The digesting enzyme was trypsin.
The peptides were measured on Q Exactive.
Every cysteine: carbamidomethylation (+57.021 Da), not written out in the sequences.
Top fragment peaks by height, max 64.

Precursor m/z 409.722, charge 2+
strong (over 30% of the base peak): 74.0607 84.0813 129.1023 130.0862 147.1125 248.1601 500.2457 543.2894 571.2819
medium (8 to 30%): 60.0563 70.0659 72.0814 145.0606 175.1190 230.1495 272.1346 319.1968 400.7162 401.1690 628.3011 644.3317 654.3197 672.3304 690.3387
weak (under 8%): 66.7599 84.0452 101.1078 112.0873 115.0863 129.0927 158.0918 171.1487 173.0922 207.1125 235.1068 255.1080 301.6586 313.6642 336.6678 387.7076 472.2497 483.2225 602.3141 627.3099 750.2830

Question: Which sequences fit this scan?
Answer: KGANEATK
Chance of being right: 95%

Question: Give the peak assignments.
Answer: 74.0607 is Imm-T, 84.0452 is Imm-E-H2O, 84.0813 is Imm-K-NH3, 101.1078 is a1, 129.1023 is y1-H2O, 130.0862 is y1-NH3, 147.1125 is y1, 173.0922 is AT internal, 230.1495 is y2-H2O, 248.1601 is y2, 319.1968 is y3, 336.6678 is b7^2+, 400.7162 is precursor-H2O^2+, 472.2497 is a5, 483.2225 is b5-NH3, 500.2457 is b5, 543.2894 is a6, 571.2819 is b6, 644.3317 is a7, 654.3197 is b7-H2O, 672.3304 is b7, 690.3387 is y7

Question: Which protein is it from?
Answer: NHP2-like protein 1 (Snu13, P55770, Rattus norvegicus), residues 37 to 44 (shared; other genes: 1).

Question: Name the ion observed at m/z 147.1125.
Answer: At m/z 147.1125 the ion is y1, which denotes the last residue (K), charge 1+.